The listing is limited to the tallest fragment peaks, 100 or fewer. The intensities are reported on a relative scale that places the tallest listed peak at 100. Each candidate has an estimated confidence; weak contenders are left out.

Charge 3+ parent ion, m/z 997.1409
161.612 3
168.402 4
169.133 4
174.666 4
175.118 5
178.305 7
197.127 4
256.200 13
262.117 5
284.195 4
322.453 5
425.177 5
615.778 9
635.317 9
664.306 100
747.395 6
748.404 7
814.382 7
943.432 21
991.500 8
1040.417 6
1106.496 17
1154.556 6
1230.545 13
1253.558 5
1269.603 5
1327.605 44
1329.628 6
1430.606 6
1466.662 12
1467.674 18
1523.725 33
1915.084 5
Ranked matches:
  [+57.0215]-LLSQEEGEYFNVPVPPEGSEANEELR | 40%
Measured neutral mass: 2988.401 Da
Annotation: 169.133: int VP-CO, 175.118: y1, 197.127: int VP, 256.200: a2, 262.117: int FN, 284.195: b2, 425.177: int YFN, 615.778: y11^2, 664.306: y12^2, 814.382: b7, 943.432: b8, 1106.496: b9, 1230.545: y11, 1253.558: b10, 1327.605: y12, 1466.662: b12, 1467.674: b12 iso1, 1523.725: y14

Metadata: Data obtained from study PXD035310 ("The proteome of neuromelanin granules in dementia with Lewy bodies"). The material is from Homo sapiens. The digestion used trypsin. Fragment spectra were generated by HCD and measured on Orbitrap Fusion Lumos.